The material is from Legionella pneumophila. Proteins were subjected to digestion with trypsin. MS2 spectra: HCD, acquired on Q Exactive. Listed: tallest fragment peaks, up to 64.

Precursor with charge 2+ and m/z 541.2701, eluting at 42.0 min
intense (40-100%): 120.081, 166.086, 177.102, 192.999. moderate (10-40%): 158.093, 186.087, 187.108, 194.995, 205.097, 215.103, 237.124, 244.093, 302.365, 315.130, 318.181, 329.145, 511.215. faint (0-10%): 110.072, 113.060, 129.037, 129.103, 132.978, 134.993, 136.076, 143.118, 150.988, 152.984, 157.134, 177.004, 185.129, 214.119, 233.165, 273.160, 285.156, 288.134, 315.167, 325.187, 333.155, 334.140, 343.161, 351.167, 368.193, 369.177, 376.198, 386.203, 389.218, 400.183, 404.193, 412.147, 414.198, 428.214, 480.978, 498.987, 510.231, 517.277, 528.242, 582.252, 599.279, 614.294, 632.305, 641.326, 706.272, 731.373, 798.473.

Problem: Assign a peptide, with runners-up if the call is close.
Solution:
#1 GFIAGADVNAF - 99%

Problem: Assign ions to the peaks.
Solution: 120.081: imm F | 166.086: y1 | 177.102: a2 | 205.097: b2 | 318.181: b3 | 186.087: int NA | 237.124: y2 | 315.130: int AGAD | 244.093: int GAD | 187.108: int DV-28 | 215.103: int DV | 158.093: int NA-28 | 329.145: int DVN | 632.305: b7 | 400.183: int ADVN | 343.161: int GADV | 214.119: int VN | 389.218: b4 | 185.129: int IA | 731.373: b8 | 285.156: int VNA | 333.155: y3-18 | 157.134: int IA-28 | 351.167: y3 | 517.277: b6 | 614.294: b7-18 | 334.140: y3-17

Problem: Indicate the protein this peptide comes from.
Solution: enoyl-CoA hydratase (JBJ86_02880, A0AAN5PHH2), residues 64 to 74 (other genes whose proteins hold it: 5).